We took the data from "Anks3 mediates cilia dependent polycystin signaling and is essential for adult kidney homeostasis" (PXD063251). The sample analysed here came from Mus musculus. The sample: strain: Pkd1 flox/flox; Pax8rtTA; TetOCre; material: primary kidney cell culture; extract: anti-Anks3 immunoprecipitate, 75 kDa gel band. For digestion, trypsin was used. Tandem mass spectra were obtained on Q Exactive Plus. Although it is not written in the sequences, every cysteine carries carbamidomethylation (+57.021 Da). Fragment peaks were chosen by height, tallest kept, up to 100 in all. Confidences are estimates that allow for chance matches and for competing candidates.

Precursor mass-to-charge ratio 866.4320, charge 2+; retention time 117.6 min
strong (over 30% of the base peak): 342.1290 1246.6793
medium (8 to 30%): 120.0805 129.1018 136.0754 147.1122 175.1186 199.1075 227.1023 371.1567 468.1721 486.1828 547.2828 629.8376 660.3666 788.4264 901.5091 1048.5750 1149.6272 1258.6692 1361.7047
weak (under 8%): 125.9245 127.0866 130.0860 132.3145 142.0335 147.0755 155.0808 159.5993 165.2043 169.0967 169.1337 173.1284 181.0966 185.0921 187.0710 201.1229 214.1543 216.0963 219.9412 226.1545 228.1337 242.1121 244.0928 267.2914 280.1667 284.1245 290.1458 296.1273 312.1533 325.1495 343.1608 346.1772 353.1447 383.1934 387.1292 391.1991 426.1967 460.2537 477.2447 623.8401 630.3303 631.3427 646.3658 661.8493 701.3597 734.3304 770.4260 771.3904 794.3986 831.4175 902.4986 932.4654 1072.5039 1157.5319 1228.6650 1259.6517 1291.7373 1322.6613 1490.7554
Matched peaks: [(1246.6793, "y11"), (342.1290, "int. PED"), (1361.7047, "y12"), (901.5091, "y8"), (788.4264, "y7"), (175.1186, "y1"), (227.1023, "int. PE"), (1048.5750, "y9"), (547.2828, "y5"), (1149.6272, "y10"), (486.1828, "b5"), (660.3666, "y6"), (120.0805, "immonium F"), (371.1567, "b4"), (199.1075, "int. PT"), (468.1721, "b5-18"), (794.3986, "y14^2"), (623.8401, "y11^2"), (155.0808, "int. GP"), (242.1121, "b3"), (1228.6650, "y11-18"), (343.1608, "a4"), (284.1245, "int. GPE"), (1490.7554, "y13"), (353.1447, "b4-18"), (460.2537, "y4"), (201.1229, "int. LS"), (173.1284, "int. LS-28"), (181.0966, "int. PT-18"), (127.0866, "int. GP-28"), (290.1458, "y2"), (346.1772, "int. PTF")]
Candidate peptides:
  SGPEDPTFLQLSAVDR | confident, 99%
Chemical formula: C75H118N20O27
Theoretical neutral mass: 1730.8475 Da
Explained intensity: 72%
Cleavages seen: 13 of 15
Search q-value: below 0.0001
Source protein: Zinc finger protein GLIS3 (Glis3, Q6XP49)
Taxon: Mus musculus
Measured neutral mass: 1730.849 Da
Order taken from the database: S1-G2, A13-V14